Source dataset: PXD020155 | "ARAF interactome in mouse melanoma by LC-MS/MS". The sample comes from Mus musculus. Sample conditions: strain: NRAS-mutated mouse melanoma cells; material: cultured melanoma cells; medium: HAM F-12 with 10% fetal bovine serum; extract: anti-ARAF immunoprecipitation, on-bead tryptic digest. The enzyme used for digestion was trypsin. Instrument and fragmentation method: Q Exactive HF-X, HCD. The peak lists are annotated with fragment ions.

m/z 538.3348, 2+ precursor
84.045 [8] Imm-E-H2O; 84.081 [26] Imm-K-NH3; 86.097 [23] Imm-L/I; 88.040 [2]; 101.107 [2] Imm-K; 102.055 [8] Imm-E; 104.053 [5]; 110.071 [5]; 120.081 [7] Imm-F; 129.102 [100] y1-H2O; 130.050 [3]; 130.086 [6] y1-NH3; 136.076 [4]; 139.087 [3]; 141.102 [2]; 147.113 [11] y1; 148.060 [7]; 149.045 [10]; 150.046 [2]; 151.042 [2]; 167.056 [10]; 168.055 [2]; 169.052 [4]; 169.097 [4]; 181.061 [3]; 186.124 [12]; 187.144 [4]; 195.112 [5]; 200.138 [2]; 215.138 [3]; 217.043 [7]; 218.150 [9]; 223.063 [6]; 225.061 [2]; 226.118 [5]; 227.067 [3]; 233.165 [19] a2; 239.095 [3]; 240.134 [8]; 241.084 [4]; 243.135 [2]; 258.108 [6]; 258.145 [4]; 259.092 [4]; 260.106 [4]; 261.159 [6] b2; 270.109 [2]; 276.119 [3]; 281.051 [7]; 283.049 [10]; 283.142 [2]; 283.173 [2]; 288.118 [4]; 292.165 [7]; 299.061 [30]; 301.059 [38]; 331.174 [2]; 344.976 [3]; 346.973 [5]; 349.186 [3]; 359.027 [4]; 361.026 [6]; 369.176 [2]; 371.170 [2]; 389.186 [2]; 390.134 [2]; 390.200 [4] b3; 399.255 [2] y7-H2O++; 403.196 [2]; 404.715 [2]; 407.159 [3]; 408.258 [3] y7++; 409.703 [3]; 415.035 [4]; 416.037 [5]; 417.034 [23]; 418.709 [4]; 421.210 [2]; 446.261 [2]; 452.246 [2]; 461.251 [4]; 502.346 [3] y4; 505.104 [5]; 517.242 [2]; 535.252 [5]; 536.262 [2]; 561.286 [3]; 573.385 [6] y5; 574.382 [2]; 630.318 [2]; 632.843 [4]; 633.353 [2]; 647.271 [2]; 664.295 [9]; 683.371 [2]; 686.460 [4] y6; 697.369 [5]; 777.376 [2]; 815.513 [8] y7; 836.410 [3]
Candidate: FIEIAARKK, high, 95%
Modifications: none
Chemical formula: C50H86N14O12
Precursor error: +0.1 ppm
Cleavages seen: 5 of 8
Taxon: Mus musculus
Precursor neutral mass: 1074.655 Da
Order taken from the database: F1-I2, A6-K8